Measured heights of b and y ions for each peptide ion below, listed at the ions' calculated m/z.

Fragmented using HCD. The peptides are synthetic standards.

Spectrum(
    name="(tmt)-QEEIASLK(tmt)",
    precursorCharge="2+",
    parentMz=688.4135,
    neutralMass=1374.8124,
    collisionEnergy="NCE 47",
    mz=np.array([1018.60, 1000.55, 889.56, 887.47, 800.44, 760.51, 729.40, 647.43, 616.31, 576.39, 489.36, 487.27, 376.28, 358.23]),
    intensity=np.array([3, 1, 2, 8, 19, 5, 27, 20, 100, 24, 19, 69, 72, 93]),
    ann=["y7", "b7", "y6", "b6", "b5", "y5", "b4", "y4", "b3", "y3", "y2", "b2", "y1", "b1"]
)

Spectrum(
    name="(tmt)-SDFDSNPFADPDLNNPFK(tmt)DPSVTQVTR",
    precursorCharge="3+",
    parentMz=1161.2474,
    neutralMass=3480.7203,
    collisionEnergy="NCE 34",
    mz=np.array([1831.99, 1717.94, 1603.90, 1537.66, 1506.85, 1394.71, 1359.78, 1325.58, 1298.12, 1294.17, 1210.56, 1172.11, 1139.52, 1136.59, 1079.08, 1002.52, 992.45, 973.04, 916.50, 895.40, 887.49, 859.48, 802.45, 790.44, 781.36, 703.41, 694.32, 680.39, 604.34, 579.30, 503.29, 432.23, 375.24, 317.20, 276.17, 175.12]),
    intensity=np.array([1, 2, 7, 4, 2, 2, 3, 40, 8, 3, 7, 1, 7, 1, 35, 7, 3, 13, 3, 34, 100, 4, 14, 1, 9, 1, 30, 2, 4, 4, 2, 16, 1, 4, 2, 7]),
    ann=["y14", "y13", "y12", "b12", "y11", "y23++", "y10", "b10", "b19++", "y21++", "b9", "y19++", "b8", "y18++", "y17++", "y9", "b7", "y15++", "y14++", "b6", "y8", "y13++", "y12++", "y7", "b5", "y6", "b4", "y10++", "y5", "b3", "y4", "b2", "y3", "b1", "y2", "y1"]
)

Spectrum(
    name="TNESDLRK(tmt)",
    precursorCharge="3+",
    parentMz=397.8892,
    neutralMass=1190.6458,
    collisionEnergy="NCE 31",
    mz=np.array([545.81, 488.78, 424.26, 380.75, 376.28, 323.23, 266.69, 216.10]),
    intensity=np.array([51, 55, 25, 10, 15, 100, 4, 11]),
    ann=["y7++", "y6++", "y5++", "y4++", "y1", "y3++", "y2++", "b2"]
)

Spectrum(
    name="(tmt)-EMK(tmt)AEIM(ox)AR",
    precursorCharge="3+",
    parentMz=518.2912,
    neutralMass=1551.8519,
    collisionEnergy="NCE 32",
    mz=np.array([689.88, 654.36, 580.84, 524.30, 175.12]),
    intensity=np.array([20, 60, 80, 100, 40]),
    ann=["b8++", "b7++", "b6++", "b5++", "y1"]
)

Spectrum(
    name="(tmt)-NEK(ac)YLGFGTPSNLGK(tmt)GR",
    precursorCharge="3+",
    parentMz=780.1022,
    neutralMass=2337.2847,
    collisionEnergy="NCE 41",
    mz=np.array([1532.87, 1419.79, 1215.70, 1180.62, 1123.60, 1057.63, 976.53, 960.58, 919.51, 873.55, 806.42, 790.40, 759.50, 710.40, 681.89, 646.42, 643.36, 608.35, 589.40, 529.32, 473.26, 460.26, 437.28, 403.72, 380.26, 344.21, 323.71, 322.18, 232.14, 175.12]),
    intensity=np.array([4, 7, 9, 4, 5, 27, 22, 6, 20, 4, 67, 5, 6, 6, 2, 13, 100, 5, 3, 25, 64, 3, 3, 5, 6, 47, 6, 11, 10, 24]),
    ann=["y13", "y12", "y10", "b8", "b7", "y8", "b6", "y7", "b5", "y6", "b4", "b12++", "y5", "y12++", "y11++", "y4", "b3", "y10++", "y3", "y8++", "b2", "b5++", "y6++", "b4++", "y5++", "b1", "y4++", "b3++", "y2", "y1"]
)

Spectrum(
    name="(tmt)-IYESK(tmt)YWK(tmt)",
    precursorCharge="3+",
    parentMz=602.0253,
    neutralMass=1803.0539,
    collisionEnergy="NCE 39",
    mz=np.array([1082.68, 1079.65, 731.41, 725.42, 722.39, 714.90, 649.88, 635.36, 621.86, 585.36, 562.36, 541.84, 540.33, 506.32, 376.28, 343.25]),
    intensity=np.array([3, 2, 100, 47, 13, 15, 29, 43, 29, 56, 63, 12, 29, 30, 80, 96]),
    ann=["y4", "b5", "y7++", "y3", "b4", "b7++", "y6++", "b3", "b6++", "y5++", "y2", "y4++", "b5++", "b2", "y1", "b1"]
)

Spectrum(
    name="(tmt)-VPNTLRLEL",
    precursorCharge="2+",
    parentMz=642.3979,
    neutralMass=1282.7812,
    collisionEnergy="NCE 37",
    mz=np.array([955.56, 858.50, 754.47, 744.46, 643.41, 641.38, 576.85, 540.33, 530.33, 512.33, 478.28, 455.79, 329.24, 261.14]),
    intensity=np.array([100, 4, 5, 3, 5, 16, 14, 6, 3, 4, 3, 19, 86, 2]),
    ann=["y8", "y7", "b5", "y6", "y5", "b4", "b8++", "b3", "y4", "b7++", "y8++", "b6++", "b1", "y2"]
)

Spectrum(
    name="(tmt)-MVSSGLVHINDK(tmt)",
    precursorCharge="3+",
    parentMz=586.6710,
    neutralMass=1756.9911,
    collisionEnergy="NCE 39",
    mz=np.array([1040.58, 954.56, 903.52, 855.49, 804.45, 718.43, 699.40, 691.36, 634.34, 606.35, 605.35, 547.31, 534.32, 520.79, 491.30, 477.78, 460.28, 428.25, 376.28, 361.21]),
    intensity=np.array([3, 2, 74, 20, 97, 64, 3, 66, 9, 24, 100, 6, 4, 23, 21, 3, 12, 28, 73, 12]),
    ann=["b8", "y6", "b7", "y5", "b6", "y4", "y11++", "b5", "b4", "y9++", "y3", "b3", "y7++", "b8++", "y2", "y6++", "b2", "y5++", "y1", "b1"]
)

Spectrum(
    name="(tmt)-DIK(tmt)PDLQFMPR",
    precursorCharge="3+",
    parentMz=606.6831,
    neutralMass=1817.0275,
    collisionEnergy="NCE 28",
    mz=np.array([791.42, 773.94, 737.43, 708.42, 634.88, 514.31, 408.27, 345.20]),
    intensity=np.array([31, 15, 8, 15, 15, 100, 15, 8]),
    ann=["y6", "b9++", "y10++", "b8++", "b7++", "b5++", "b3++", "b1"]
)

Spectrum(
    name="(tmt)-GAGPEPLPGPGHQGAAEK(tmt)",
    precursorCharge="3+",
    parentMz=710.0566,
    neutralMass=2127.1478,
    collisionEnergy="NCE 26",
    mz=np.array([1277.68, 1180.63, 1159.63, 1123.61, 1026.55, 1005.56, 969.53, 885.97, 876.95, 857.46, 851.48, 832.47, 812.43, 776.91, 744.41, 741.39, 712.88, 648.85, 647.39, 641.35, 639.34, 590.82, 576.36, 562.31, 505.32, 485.27, 416.74, 415.25, 376.28, 358.23]),
    intensity=np.array([4, 2, 2, 1, 1, 5, 1, 1, 4, 2, 36, 10, 4, 7, 22, 7, 33, 20, 2, 20, 100, 2, 7, 19, 4, 7, 2, 3, 6, 2]),
    ann=["y11", "y10", "b11", "y9", "y8", "b9", "y7", "y16++", "b17++", "y15++", "b7", "y6", "b16++", "b15++", "y13++", "b14++", "b13++", "b12++", "y4", "b5", "y11++", "y10++", "y3", "y9++", "y2", "y7++", "y6++", "b3", "y1", "b2"]
)

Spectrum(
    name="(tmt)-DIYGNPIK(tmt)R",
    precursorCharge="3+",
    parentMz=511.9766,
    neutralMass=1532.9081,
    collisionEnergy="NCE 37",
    mz=np.array([1076.64, 1002.55, 913.58, 889.46, 856.56, 792.41, 742.51, 680.41, 678.37, 645.46, 621.34, 595.37, 538.82, 532.38, 458.28, 457.29, 428.78, 371.76, 345.20, 175.12]),
    intensity=np.array([10, 12, 16, 5, 5, 100, 16, 41, 62, 2, 31, 75, 27, 6, 56, 12, 6, 22, 47, 48]),
    ann=["y7", "b7", "y6", "b6", "y5", "b5", "y4", "b8++", "b4", "y3", "b3", "y8++", "y7++", "y2", "b2", "y6++", "y5++", "y4++", "b1", "y1"]
)

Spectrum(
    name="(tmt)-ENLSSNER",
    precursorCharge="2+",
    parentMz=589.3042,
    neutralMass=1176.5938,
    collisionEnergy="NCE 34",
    mz=np.array([1003.49, 874.45, 819.40, 760.40, 705.35, 673.37, 592.27, 586.34, 473.26, 359.21, 304.16, 175.12]),
    intensity=np.array([45, 28, 30, 23, 11, 33, 17, 41, 26, 33, 4, 100]),
    ann=["b7", "b6", "y7", "b5", "y6", "b4", "y5", "b3", "b2", "b1", "y2", "y1"]
)

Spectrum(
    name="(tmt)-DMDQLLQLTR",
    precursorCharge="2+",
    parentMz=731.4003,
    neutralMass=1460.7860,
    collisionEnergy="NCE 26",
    mz=np.array([1287.68, 1186.63, 1117.60, 1073.55, 986.56, 945.49, 871.54, 832.41, 719.32, 630.39, 591.26, 517.31, 476.24, 389.25, 345.20, 276.17, 175.12]),
    intensity=np.array([15, 12, 21, 19, 8, 25, 83, 26, 10, 7, 100, 8, 9, 5, 26, 6, 25]),
    ann=["b9", "b8", "y9", "b7", "y8", "b6", "y7", "b5", "b4", "y5", "b3", "y4", "b2", "y3", "b1", "y2", "y1"]
)

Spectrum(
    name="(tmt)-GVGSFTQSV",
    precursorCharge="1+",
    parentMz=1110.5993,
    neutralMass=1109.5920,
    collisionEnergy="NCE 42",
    mz=np.array([906.49, 778.43, 677.38, 530.31, 443.28, 386.26, 287.19, 118.09]),
    intensity=np.array([5, 7, 18, 68, 52, 44, 100, 3]),
    ann=["b7", "b6", "b5", "b4", "b3", "b2", "b1", "y1"]
)